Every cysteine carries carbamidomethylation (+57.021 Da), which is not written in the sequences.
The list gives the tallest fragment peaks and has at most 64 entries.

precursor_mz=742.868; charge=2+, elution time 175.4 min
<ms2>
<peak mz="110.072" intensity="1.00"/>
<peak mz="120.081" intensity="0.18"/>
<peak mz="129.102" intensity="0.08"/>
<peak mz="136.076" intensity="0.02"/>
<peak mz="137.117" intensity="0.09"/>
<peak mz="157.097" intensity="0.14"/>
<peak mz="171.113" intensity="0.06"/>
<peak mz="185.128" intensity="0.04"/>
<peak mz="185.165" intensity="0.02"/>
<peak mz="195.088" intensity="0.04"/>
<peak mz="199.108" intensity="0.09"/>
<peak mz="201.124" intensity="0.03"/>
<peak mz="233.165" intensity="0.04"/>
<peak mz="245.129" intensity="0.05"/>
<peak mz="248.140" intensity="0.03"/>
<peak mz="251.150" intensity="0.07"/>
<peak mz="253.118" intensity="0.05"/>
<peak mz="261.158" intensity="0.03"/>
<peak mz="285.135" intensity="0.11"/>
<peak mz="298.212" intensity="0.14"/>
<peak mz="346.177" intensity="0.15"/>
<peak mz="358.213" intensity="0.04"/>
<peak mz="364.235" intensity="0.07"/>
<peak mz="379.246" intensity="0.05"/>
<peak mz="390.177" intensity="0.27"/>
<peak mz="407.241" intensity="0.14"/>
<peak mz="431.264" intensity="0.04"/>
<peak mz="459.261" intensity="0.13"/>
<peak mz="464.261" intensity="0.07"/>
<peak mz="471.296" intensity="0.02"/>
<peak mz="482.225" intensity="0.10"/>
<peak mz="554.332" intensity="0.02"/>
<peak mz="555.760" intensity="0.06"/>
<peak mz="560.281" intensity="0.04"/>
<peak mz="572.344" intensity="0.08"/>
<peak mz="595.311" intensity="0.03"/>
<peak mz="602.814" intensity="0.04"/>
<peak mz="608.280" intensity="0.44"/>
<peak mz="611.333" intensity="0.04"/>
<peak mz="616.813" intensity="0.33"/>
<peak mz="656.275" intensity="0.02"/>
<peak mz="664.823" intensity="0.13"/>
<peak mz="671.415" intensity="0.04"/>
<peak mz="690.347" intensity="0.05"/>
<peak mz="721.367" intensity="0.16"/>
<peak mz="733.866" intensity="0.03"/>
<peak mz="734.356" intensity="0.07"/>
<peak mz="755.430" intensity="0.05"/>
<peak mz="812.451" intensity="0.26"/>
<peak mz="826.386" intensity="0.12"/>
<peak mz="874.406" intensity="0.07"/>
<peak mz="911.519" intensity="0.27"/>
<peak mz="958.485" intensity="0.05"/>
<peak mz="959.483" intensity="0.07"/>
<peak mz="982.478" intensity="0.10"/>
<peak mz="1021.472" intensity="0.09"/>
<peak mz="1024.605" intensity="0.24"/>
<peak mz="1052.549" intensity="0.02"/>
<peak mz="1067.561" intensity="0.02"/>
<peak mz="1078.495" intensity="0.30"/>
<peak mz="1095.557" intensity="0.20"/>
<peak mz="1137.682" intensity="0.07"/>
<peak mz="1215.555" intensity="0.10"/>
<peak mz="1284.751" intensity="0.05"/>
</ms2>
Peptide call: (carb)-LLHGFNAEGIHFS - firm
Mods: carbamylation on the N-terminus; Matched intensity: 60%; Backbone bonds with an ion: 10 of 12; Source protein: Dimethyladenosine transferase (DIMT1, Q9UNQ2); Location: 301-313; Order not shown by the fragments: N6-E8
Peak identities:
immonium H	110.072
y11 2+	608.280
b11 2+	616.813
y10	1078.495
y3	390.177
b10	1095.557
immonium F	120.081
b3	407.241
b1	157.097
y12 2+	664.823
int HF	285.135
b9	982.478
y11	1215.555
y9	1021.472
a1	129.102
b4	464.261
int LH	251.150
prec-NH3 2+	734.356
y8	874.406
int GI	171.113
a3	379.246
b12 2+	690.347
y2	253.118
int HG	195.088
y5	560.281
b5	611.333
prec-H2O 2+	733.866
a10	1067.561

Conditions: The sample material stems from Homo sapiens. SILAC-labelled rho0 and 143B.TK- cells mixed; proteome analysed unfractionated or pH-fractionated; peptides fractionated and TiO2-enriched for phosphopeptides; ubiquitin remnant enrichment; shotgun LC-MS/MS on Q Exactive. Dissociation method: HCD.